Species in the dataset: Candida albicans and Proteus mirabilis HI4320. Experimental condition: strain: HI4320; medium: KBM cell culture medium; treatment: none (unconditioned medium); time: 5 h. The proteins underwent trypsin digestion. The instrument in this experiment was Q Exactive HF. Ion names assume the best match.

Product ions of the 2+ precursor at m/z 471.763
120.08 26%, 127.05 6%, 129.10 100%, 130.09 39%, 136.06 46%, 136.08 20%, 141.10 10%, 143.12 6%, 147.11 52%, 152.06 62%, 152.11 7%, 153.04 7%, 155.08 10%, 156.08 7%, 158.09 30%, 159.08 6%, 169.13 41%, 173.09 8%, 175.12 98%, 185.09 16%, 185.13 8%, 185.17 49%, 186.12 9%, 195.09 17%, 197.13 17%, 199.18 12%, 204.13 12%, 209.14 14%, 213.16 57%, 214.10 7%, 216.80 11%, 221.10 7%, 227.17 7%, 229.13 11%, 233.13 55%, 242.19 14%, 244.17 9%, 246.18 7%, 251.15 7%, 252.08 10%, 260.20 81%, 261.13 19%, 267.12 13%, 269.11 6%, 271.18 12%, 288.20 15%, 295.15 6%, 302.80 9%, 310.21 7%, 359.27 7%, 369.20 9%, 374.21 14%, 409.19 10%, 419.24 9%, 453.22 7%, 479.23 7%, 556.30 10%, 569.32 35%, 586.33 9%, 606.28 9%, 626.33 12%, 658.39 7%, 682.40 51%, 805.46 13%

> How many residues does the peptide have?
8 amino acid residues.

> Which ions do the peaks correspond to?
y1 = 175.12, y3 = 369.20, y5 = 569.32, y6 = 682.40, b2 = 261.13, b3 = 374.21, y1-NH3 = 158.09, y2-NH3 = 295.15, y4-NH3 = 453.22, b2-CH4SO = 197.13, b3-CH4SO = 310.21, a2 = 233.13

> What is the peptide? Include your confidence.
{"M[+15.9949]ILVTGHR": "highly likely"}